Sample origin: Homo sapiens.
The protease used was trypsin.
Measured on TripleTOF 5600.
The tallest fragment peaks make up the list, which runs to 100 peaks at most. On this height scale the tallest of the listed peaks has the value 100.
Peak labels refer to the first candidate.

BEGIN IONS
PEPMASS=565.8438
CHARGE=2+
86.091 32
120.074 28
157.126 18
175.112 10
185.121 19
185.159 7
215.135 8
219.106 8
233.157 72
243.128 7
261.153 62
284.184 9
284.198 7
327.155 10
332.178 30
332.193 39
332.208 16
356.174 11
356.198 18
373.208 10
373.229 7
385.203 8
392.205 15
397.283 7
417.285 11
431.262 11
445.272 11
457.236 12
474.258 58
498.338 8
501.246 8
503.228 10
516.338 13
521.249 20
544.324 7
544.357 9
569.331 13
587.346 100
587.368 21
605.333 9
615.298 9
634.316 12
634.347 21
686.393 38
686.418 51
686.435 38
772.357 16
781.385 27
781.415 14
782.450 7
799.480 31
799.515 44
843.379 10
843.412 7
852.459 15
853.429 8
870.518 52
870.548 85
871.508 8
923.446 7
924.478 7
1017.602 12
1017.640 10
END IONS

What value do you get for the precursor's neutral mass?
The m/z less the proton mass (1.00728), all multiplied by 2, is 1129.673 Da.

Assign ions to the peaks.
  587.346 y5
  870.548 y8
  474.258 y4
  686.418 y6
  799.515 y7
  332.193 b3
  356.198 y3-NH3
  569.331 y5-H2O
  457.236 y4-NH3
  1017.602 y9
  431.262 internal-FALV
  544.357 b5
  284.198 internal-ALV

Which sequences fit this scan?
{"LFALVLTPTR": "confident, 99%"}

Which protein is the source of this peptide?
Probable ATP-dependent RNA helicase DDX47 (DDX47, Q9H0S4), residues 93 to 102.

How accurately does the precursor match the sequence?
The calculated value is m/z 565.8502, and the resulting error is -11.4 ppm.

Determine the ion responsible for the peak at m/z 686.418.
m/z 686.418 is y6: the last 6 residues (VLTPTR), charge 1+.